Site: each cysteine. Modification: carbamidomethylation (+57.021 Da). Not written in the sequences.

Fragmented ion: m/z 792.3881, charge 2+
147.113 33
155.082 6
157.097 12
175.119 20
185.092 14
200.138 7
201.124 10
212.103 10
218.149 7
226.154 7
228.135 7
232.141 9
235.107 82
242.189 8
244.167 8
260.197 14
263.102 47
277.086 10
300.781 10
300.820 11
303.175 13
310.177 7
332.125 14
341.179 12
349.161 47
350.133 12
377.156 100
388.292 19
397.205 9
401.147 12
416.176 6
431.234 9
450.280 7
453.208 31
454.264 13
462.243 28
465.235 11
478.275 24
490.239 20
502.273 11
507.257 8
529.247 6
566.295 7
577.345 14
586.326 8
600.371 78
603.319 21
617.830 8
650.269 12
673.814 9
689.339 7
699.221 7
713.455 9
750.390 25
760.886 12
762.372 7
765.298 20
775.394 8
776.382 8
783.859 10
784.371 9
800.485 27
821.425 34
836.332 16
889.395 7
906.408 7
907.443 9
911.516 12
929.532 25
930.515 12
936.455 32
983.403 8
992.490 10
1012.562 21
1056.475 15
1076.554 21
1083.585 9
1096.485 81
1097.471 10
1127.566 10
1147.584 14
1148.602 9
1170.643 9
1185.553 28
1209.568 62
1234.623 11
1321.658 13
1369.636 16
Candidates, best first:
1. DFSSAM[Oxidation]ESLPDKLK [0.99]
Mods: oxidation on M6
Calculated monoisotopic mass: 1582.7549 Da
Bond coverage: 11 of 13
Protein: Apolipoprotein C-I (Apoc1, P19939)
Peptide ends: one end was not made by the enzyme
Peak annotations:
147.113 y1
235.107 a2
260.197 y2
263.102 b2
332.125 b3-H2O
341.179 internal PDK
350.133 b3
388.292 y3
454.264 internal LPDK
600.371 y5
617.830 y11++
713.455 y6
783.859 parent-NH3++
800.485 y7
911.516 y8-H2O
929.532 y8
1012.562 y9-CH4SO
1076.554 y9
1147.584 y10
1234.623 y11
1321.658 y12

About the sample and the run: Material from Rattus norvegicus was analysed. Digestion enzyme: trypsin. Instrument used: Q Exactive. Fragmentation used: HCD.